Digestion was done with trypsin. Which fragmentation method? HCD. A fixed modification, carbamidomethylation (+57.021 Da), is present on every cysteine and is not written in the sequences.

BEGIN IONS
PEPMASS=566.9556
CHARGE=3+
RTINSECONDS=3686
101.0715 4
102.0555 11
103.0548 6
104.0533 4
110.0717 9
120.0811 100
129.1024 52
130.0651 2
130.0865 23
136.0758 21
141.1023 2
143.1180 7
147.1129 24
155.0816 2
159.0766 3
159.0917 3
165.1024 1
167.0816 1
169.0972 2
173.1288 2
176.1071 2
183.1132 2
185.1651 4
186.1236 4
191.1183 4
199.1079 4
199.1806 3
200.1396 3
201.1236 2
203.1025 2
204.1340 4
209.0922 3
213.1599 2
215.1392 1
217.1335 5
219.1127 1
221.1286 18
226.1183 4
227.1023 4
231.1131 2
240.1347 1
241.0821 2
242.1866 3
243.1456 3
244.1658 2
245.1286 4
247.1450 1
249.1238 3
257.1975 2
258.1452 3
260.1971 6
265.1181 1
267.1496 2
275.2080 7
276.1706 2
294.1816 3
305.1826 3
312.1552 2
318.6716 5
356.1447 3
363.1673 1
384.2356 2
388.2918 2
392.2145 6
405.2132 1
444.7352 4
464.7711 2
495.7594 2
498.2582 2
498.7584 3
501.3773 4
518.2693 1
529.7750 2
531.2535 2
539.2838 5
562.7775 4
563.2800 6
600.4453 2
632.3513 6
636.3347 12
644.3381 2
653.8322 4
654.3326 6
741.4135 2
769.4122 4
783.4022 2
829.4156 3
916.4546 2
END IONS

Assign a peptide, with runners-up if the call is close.
FKKSDYFFPFSTGK
P(correct): 99%

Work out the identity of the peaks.
120.0811 = immonium F, 129.1024 = y1-H2O, 147.1129 = y1, 130.0865 = y1-NH3, 136.0758 = immonium Y, 636.3347 = y6, 392.2145 = y4, 654.3326 = b10^2, 318.6716 = y6^2, 217.1335 = internal-FP-CO, 539.2838 = y5, 245.1286 = internal-FP, 204.1340 = y2, 186.1236 = y2-H2O, 159.0766 = internal-TG, 305.1826 = y3, 916.4546 = b7, 783.4022 = y7, 257.1975 = internal-KK, 276.1706 = b2

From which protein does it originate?
unspecific monooxygenase (Cyp2c65, Q148B1), residues 419 to 432; number of other genes with the same peptide: 1.